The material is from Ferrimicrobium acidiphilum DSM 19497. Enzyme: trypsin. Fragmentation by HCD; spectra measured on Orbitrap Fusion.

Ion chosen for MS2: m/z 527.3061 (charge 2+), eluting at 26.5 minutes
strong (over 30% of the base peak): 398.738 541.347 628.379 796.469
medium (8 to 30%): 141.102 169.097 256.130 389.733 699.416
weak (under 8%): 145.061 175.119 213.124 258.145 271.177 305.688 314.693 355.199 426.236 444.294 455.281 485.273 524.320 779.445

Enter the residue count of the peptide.
Number of residues: 11.

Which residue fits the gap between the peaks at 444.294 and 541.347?
Measured gap 97.053 versus residue mass 97.053: a match to proline (P).

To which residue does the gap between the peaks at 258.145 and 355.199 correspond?
Measured gap 97.054 versus residue mass 97.053: a match to proline (P).

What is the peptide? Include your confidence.
1. SGLPASPGLVR | 0.99

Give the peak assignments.
175.119 [y1], 444.294 [y4], 541.347 [y5], 271.177 [y5++], 628.379 [y6], 314.693 [y6++], 699.416 [y7], 796.469 [y8], 398.738 [y8++], 455.281 [y9++], 145.061 [b2], 258.145 [b3], 355.199 [b4], 426.236 [b5], 524.320 [y5-NH3], 305.688 [y6-H2O++], 779.445 [y8-NH3], 389.733 [y8-H2O++], 141.102 [PA-CO internal], 169.097 [PA internal], 256.130 [PAS internal]

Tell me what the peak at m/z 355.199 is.
Ion b4 is the peak at m/z 355.199: the first 4 residues (SGLP), charge 1+.